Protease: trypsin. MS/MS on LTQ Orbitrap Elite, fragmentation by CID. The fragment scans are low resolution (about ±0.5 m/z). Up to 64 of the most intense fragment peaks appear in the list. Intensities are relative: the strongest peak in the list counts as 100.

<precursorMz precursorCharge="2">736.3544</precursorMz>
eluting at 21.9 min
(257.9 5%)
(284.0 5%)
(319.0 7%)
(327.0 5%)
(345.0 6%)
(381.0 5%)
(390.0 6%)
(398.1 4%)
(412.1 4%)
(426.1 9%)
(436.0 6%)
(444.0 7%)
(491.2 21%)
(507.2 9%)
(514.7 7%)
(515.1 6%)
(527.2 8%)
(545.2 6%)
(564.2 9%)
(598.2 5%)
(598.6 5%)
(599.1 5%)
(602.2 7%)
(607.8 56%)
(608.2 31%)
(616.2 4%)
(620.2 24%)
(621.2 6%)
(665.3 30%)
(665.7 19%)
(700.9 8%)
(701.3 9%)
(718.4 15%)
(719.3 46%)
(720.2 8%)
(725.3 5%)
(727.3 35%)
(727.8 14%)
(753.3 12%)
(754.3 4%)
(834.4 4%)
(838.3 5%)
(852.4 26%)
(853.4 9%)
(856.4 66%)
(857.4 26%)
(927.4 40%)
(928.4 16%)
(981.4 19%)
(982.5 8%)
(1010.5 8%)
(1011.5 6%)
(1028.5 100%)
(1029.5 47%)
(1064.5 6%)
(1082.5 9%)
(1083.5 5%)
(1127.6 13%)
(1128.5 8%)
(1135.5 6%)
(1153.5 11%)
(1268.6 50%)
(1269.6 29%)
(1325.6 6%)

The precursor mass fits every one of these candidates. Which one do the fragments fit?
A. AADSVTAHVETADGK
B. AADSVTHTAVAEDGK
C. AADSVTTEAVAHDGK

Candidate A: AADSVTAHVETADGK.

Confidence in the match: near certain, 99%
Interpreted peaks:
- y3+, 319.0
- b4-H2O+, 327.0
- b4+, 345.0
- b5-H2O+, 426.1
- b5+, 444.0
- y5+, 491.2
- y10++, 514.7
- b6-H2O+, 527.2
- b6+, 545.2
- y11++, 564.2
- b7-H2O+, 598.2
- y6-H2O+, 602.2
- y12++, 607.8
- b7+, 616.2
- y6+, 620.2
- y6+ M+1, 621.2
- y13++, 665.3
- y14++, 700.9
- y7+, 719.3
- y7+ M+1, 720.2
- a8+, 725.3
- parent-H2O++, 727.3
- b8+, 753.3
- b8+ M+1, 754.3
- b9-H2O+, 834.4
- y8-H2O+, 838.3
- b9+, 852.4
- b9+ M+1, 853.4
- y8+, 856.4
- y8+ M+1, 857.4
- y9+, 927.4
- y9+ M+1, 928.4
- b10+, 981.4
- b10+ M+1, 982.5
- y10-H2O+, 1010.5
- y10+, 1028.5
- y10+ M+1, 1029.5
- b11-H2O+, 1064.5
- b11+, 1082.5
- b11+ M+1, 1083.5
- y11+, 1127.6
- y11+ M+1, 1128.5
- b12-H2O+, 1135.5
- b12+, 1153.5
- b13+, 1268.6
- b13+ M+1, 1269.6
- b14+, 1325.6